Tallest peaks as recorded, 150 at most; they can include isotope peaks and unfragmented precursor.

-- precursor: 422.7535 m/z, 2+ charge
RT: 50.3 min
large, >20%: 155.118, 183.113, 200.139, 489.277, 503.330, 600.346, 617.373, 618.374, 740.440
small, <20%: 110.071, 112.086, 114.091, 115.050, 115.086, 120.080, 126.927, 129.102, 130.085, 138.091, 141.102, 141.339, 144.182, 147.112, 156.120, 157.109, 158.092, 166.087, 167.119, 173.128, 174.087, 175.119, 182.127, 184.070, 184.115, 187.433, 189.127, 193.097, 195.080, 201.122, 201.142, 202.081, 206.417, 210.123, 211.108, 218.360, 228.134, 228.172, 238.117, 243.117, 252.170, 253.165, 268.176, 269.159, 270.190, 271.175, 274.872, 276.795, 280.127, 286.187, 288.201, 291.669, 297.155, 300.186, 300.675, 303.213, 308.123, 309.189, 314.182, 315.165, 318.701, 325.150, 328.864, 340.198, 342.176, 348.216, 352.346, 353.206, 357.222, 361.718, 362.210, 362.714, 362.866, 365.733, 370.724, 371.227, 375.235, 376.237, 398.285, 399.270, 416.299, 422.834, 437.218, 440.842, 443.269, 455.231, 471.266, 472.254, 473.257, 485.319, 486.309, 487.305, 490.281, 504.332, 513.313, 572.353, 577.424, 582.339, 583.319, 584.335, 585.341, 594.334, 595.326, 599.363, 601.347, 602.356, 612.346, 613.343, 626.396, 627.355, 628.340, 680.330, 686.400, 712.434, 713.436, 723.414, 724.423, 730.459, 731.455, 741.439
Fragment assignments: 147.11 is y1 +K, 303.21 is y2 +R, 416.30 is y3 +L, 503.33 is y4 +S, 252.17 is y4²⁺, 617.37 is y5 +N, 309.19 is y5²⁺, 730.46 is y6 +L, 365.73 is y6²⁺, 228.13 is b2 +NL, 342.18 is b3 +N, 129.10 is y1-H2O, 130.09 is y1-NH3, 286.19 is y2-NH3, 398.29 is y3-H2O, 399.27 is y3-NH3, 485.32 is y4-H2O, 486.31 is y4-NH3, 599.36 is y5-H2O, 600.35 is y5-NH3, 300.19 is y5-H2O²⁺, 300.68 is y5-NH3²⁺, 713.44 is y6-NH3, 357.22 is y6-NH3²⁺, 210.12 is b2-H2O, 211.11 is b2-NH3, 325.15 is b3-NH3, 200.14 is a2, 314.18 is a3, 173.13 is internal SL-CO, 174.09 is internal NS-CO, 183.11 is internal SL-H2O, 184.07 is internal NS-H2O, 201.12 is internal SL, 202.08 is internal NS, 270.19 is internal LR, 297.16 is internal LNS-H2O, 315.17 is internal LNS, 471.27 is internal NSLR, 112.09 is immonium R-NH3, 184.12 is internal SL-H2O isotope, 201.14 is a2 isotope, 504.33 is y4 isotope, 601.35 is y5-NH3 isotope, 618.37 is y5 isotope
Putative peptide: NLNSLRK 99%
Elemental formula: C35H65N13O11 | Calculated mass: 843.4926 Da | Mass error: -0.2 ppm | Backbone bonds with an ion: 6 of 6 | Neutral mass: 843.492 Da

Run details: Experimental condition: run type: standard. Fragmentation was done with HCD. Material: synthetic peptides.